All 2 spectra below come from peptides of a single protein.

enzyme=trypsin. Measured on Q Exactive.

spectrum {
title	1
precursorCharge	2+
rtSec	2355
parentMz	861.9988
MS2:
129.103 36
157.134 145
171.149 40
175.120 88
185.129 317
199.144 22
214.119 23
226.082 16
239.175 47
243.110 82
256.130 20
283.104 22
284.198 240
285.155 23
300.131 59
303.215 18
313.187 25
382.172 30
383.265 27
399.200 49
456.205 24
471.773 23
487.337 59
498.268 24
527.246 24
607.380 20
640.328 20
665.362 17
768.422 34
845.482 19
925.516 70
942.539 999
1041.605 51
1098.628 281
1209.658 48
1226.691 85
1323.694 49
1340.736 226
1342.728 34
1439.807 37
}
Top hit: AIVVNQGVPGTAEALKR
Probability correct: 99%
Other possibilities: none
Peaks accounted for: y9 at 942.539; b2 at 185.129; y11 at 1098.628; b3 at 284.198; y13 at 1340.736; a2 at 157.134; y1 at 175.120; y12 at 1226.691; int. NQ at 243.110; y9-NH3 at 925.516; int. NQG at 300.131; y4 at 487.337; y10 at 1041.605; y13-NH3 at 1323.694; int. VNQG at 399.200; y12-NH3 at 1209.658; int. VV-CO at 171.149; y14 at 1439.807; b4 at 383.265; int. VVN at 313.187; int. PGTAEA at 527.246; int. QGV at 285.155; int. VN at 214.119; y9++ at 471.773; int. VV at 199.144; int. PGT at 256.130; y8 at 845.482; y2 at 303.215; b7-NH3 at 665.362

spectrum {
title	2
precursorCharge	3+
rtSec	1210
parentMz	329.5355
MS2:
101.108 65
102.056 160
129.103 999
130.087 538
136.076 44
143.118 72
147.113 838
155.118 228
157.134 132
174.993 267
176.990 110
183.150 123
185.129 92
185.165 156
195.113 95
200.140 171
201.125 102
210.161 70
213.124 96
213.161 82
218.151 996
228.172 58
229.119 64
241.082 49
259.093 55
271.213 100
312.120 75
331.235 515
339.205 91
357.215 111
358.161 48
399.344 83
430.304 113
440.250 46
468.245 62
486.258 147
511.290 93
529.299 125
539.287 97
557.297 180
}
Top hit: KVEEAVIAK
Probability correct: 99%
Other possibilities: none
Peaks accounted for: y1-H2O at 129.103; y2 at 218.151; y1 at 147.113; y1-NH3 at 130.087; y3 at 331.235; b5 at 557.297; y2-H2O at 200.140; imm E at 102.056; int. VI-CO at 185.165; b4 at 486.258; int. IA-CO at 157.134; a5 at 529.299; y4 at 430.304; b3 at 357.215; y2-NH3 at 201.125; b5-H2O at 539.287; int. IA at 185.129; b3-H2O at 339.205; int. VI at 213.161; b2-H2O at 210.161; a1 at 101.108; int. VE at 229.119; b4-H2O at 468.245; b2 at 228.172; int. EE at 259.093; int. EE-H2O at 241.082; int. VEE at 358.161

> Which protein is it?
DUF3798 domain-containing protein (FUT82_04205, A0A0B7GZD5, Treponema phagedenis).

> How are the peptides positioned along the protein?
AIVVNQGVPGTAEALKR (107-123), KVEEAVIAK (301-309).

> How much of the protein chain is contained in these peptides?
They cover 26 of 413 residues (6%).